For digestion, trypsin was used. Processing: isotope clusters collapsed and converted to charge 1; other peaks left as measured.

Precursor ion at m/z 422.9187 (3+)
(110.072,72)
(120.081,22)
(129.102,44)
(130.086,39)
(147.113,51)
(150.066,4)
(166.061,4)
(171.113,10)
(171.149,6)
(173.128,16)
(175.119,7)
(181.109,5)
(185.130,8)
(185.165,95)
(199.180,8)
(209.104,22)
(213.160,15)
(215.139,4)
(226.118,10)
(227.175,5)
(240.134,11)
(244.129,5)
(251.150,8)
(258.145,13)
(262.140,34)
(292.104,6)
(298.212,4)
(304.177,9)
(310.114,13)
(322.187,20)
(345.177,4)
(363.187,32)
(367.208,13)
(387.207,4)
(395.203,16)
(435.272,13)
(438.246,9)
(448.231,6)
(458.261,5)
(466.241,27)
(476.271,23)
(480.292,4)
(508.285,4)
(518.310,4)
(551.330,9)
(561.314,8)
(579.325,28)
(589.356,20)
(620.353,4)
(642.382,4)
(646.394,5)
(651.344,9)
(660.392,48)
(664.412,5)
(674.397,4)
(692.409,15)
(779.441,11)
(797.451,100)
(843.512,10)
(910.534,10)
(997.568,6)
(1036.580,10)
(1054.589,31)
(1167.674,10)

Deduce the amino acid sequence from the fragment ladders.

The precursor appears at m/z 422.9187 with charge 3+; its neutral mass is 1265.734 Da.

y fragments, read from the C-terminus, starting with one water and one proton (19.018):
y1 147.113: +128.095 = K
y2 262.140: +115.027 = D
y3 363.187: +101.047 = T
y4 476.271: +113.084 = L/I
y5 589.356: +113.085 = L/I
y6 660.392: +71.036 = A
y7 797.451: +137.059 = H
y8 910.534: +113.083 = L/I
y9 997.568: +87.034 = S
y10 1054.589: +57.021 = G
y11 1167.674: +113.085 = L/I
Remainder from the last y ion to MH+: 99.07 = V

The peptide assignment is VLGSIHAILTDK, for which the calculated mass is 1265.734 Da. Telling L from I takes more than these masses.

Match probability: 99%
Annotated peaks:
797.451  y7
185.165  a2
110.072  Imm-H
147.113  y1
660.392  y6
129.102  y1-H2O
130.086  y1-NH3
262.140  y2
363.187  y3
1054.589  y10
476.271  y4
209.104  internal-HA
322.187  y6-NH3^2
589.356  y5
395.203  internal-GSIH
213.160  b2
435.272  internal-IHAI
258.145  internal-LGS
779.441  y7-H2O
240.134  internal-LGS-H2O
1167.674  y11
1036.580  y10-H2O
910.534  y8
171.113  internal-LG
251.150  internal-IH
199.180  internal-IL-CO
185.130  internal-AI
997.568  y9
244.129  y2-H2O
458.261  y4-H2O
227.175  internal-IL
181.109  internal-HA-CO
345.177  y3-H2O
215.139  internal-LT
298.212  internal-AIL
642.382  y6-H2O